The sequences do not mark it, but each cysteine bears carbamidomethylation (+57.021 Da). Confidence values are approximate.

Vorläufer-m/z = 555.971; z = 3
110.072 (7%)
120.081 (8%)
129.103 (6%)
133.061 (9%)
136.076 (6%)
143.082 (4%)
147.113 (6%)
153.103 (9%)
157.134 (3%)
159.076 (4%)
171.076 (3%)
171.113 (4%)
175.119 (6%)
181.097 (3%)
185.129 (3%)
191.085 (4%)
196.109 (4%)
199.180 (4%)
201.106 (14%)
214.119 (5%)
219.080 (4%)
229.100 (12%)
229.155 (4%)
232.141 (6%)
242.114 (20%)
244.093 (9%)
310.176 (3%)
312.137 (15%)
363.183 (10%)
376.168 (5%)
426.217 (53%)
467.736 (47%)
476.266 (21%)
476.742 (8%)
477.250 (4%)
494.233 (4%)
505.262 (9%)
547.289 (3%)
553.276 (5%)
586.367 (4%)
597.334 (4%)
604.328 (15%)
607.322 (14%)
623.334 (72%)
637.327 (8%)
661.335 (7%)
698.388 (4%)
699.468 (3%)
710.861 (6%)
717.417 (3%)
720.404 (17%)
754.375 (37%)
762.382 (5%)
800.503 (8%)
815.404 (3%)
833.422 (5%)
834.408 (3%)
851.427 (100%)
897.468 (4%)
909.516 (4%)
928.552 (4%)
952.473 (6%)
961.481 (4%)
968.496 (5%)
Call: HDGIALILATGGPGM[Oxidation]VK (confidence 0.90)
Explained intensity: 13%
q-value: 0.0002
Measured neutral mass: 1664.891 Da
Order taken from the database: H1-A5, P13-M15
Matched peaks:
110.072: imm. H
129.103: y1-H2O
147.113: y1
229.155: y2-NH3
494.233: b5
547.289: y5
597.334: y7-CH4SO
607.322: b6
661.335: y7
698.388: y8-CH4SO
710.861: b15(2+)
720.404: b7
762.382: y8
815.404: y9-H2O
833.422: y9
Likely also present: ASTPMFLMGR, 2+, precursor 555.78. Ions: b2 159.076, y1 175.119, y2 232.141, y3 363.183, y4 476.266, y5 623.334, y6 754.375, y7 851.427, y8 952.473

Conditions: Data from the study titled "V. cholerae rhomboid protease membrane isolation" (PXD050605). Sample origin: Vibrio cholerae O1 biovar El Tor str. N16961. Sample details: strain: N16961; material: membrane fraction; fraction: gel band 10. Digestion protease: trypsin. Acquisition instrument: Orbitrap Fusion Lumos.